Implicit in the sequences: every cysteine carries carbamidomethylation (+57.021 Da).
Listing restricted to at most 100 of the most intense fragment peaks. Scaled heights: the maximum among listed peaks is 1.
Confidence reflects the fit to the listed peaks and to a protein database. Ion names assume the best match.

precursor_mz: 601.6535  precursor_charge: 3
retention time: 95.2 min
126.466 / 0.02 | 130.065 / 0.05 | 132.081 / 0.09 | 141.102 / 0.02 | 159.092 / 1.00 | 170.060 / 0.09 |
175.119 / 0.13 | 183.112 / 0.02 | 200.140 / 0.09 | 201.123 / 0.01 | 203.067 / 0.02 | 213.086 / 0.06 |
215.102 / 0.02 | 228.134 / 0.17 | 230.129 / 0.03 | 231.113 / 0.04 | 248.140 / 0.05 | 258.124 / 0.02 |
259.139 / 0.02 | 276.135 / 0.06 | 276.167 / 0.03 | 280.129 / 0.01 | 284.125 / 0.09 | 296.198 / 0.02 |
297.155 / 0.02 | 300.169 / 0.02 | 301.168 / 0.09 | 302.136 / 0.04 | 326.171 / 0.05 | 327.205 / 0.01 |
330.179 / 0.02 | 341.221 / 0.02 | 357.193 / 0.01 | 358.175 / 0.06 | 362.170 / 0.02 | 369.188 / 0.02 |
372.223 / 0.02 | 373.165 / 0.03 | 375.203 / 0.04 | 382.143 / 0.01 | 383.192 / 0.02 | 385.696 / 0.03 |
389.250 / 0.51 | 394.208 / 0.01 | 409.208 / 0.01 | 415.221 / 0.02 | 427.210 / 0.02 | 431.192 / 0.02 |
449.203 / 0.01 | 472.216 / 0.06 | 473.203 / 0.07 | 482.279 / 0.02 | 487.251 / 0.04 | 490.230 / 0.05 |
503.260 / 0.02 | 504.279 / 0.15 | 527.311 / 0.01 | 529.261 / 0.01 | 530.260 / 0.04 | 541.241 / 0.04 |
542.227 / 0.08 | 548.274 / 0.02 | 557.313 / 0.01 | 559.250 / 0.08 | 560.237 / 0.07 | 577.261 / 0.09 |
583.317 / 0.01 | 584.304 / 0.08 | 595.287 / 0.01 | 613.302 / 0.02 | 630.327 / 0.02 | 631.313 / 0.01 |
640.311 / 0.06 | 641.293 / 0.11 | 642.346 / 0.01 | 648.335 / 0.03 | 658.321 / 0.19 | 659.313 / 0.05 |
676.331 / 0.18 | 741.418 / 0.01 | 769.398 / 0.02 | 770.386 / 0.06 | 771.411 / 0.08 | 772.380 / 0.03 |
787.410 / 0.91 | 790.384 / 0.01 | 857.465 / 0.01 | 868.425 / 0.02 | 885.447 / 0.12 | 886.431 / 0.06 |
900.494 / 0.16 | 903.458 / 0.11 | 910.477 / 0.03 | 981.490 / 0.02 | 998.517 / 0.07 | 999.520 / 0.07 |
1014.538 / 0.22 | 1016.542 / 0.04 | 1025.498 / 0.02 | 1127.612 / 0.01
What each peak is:
175.119,y1 +R
276.167,y2 +T
389.250,y3 +L
504.279,y4 +D
301.168,y5²⁺ +P
787.410,y6 +W
394.208,y6²⁺
900.494,y7 +I
1014.538,y8 +N
1127.612,y9 +I
276.135,b2 +QF
375.203,b3 +V
490.230,b4 +D
577.261,b5 +S
676.331,b6 +V
903.458,b8 +IN
1016.542,b9 +I
259.139,y2-NH3
372.223,y3-NH3
487.251,y4-NH3
583.317,y5-H2O
584.304,y5-NH3
769.398,y6-H2O
770.386,y6-NH3
385.696,y6-NH3²⁺
258.124,b2-H2O
357.193,b3-H2O
358.175,b3-NH3
472.216,b4-H2O
473.203,b4-NH3
559.250,b5-H2O
560.237,b5-NH3
658.321,b6-H2O
771.411,b7-H2O
885.447,b8-H2O
886.431,b8-NH3
999.520,b9-NH3
248.140,a2
648.335,a6
200.140,int IN-CO
203.067,int DS
213.086,int PD
215.102,int VD
228.134,int IN
284.125,int VDS-H2O
300.169,int IW
302.136,int VDS
326.171,int PDL
327.205,int VIN
341.221,int INI
362.170,int FVD
415.221,int DSVI
449.203,int FVDS
159.092,immonium W
Match: QFVDSVINIWPDLTR, probability 99%
Formula: C83H127N21O24
Monoisotopic mass: 1801.9363 Da
Matched intensity: 80%
Cleavages seen: 13 of 14
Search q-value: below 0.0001
Protein: Trehalase (SMACR_00220, A0A8S9A3Y8)
Position in protein: 128-142
Organism: Sordaria macrospora
Measured neutral mass: 1801.939 Da
Order taken from the database: Q1-F2

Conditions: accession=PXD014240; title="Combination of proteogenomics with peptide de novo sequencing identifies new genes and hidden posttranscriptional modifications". Organism of origin: Sordaria macrospora. Recorded for this sample: strain: R19027 (wild type); genotype: wild type; genome: PRJNA391581; material: mycelium; time: 7 days; medium: BMM liquid medium; method: trypsin digestion, pH 8. Protease for the digest: trypsin.